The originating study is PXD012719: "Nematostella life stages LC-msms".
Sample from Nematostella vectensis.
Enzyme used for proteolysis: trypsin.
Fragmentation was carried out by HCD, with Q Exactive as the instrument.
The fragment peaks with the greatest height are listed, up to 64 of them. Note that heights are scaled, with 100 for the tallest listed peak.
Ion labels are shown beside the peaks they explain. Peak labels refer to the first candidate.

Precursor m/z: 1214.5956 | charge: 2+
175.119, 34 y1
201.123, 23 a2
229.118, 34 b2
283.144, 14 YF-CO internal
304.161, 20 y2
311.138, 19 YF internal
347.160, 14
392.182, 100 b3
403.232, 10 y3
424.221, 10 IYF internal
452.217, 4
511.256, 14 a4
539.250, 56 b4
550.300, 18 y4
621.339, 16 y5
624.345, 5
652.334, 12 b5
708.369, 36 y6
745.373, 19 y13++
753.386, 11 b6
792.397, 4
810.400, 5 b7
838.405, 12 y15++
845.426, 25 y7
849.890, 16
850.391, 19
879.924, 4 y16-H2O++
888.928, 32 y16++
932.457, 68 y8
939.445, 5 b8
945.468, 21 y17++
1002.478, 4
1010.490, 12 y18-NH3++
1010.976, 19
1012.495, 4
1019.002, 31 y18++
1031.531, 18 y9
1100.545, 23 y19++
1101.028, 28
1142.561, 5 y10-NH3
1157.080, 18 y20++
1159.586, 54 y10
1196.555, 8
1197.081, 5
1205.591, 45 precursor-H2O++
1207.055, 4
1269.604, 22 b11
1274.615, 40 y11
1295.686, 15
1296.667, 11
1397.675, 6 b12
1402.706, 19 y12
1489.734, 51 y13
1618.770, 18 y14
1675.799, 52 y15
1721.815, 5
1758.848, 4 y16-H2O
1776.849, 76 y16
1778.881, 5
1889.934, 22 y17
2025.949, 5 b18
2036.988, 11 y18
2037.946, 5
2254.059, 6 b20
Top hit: DIYFITGESKDQVSHSAFVER
Estimated probability: 99%
Modifications: none
Elemental formula: C108H162N28O36
Mass error: +2.5 ppm
Share of listed intensity explained: 87%
Bond coverage: 20 of 20
Residues the ladder does not order: none